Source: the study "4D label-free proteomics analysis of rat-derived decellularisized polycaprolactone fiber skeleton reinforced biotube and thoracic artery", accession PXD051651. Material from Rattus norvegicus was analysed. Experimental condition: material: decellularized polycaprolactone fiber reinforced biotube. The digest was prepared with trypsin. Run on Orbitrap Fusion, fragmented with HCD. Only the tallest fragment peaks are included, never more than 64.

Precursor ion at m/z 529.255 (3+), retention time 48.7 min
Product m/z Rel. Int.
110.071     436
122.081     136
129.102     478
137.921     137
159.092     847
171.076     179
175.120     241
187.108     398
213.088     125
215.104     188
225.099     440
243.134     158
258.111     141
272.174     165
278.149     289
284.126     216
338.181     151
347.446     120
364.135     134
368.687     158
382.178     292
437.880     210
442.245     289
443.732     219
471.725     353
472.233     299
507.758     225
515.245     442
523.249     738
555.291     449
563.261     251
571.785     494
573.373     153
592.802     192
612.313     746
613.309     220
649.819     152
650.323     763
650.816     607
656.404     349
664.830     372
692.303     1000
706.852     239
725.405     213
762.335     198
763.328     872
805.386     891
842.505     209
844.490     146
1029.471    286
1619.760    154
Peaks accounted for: 692.303 y(5) | 805.386 y(6) | 159.092 immonium W | 523.249 precursor-H2O+++ | 571.785 y(9)++ | 515.245 y(8)++ | 110.071 immonium H | 664.830 y(10)++ | 471.725 y(7)++ | 382.178 b(6)-H2O++ | 1029.471 y(8) | 563.261 y(4) | 175.120 y(1) | 338.181 internal-ISH | 258.111 b(2)
Peptide call: QEWISHIEEC(+57.02)VR [0.90]
Theoretical neutral mass: 1584.7355 Da | Explained intensity: 40% | Bond coverage: 8 of 11 | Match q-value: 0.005 | Protein match: Pleckstrin homology domain-containing family F member 1 (Plekhf1, Q68FU1) | Species: Rattus norvegicus | Precursor neutral mass: 1584.743 Da | Order not shown by the fragments: Q1-E2, E9-V11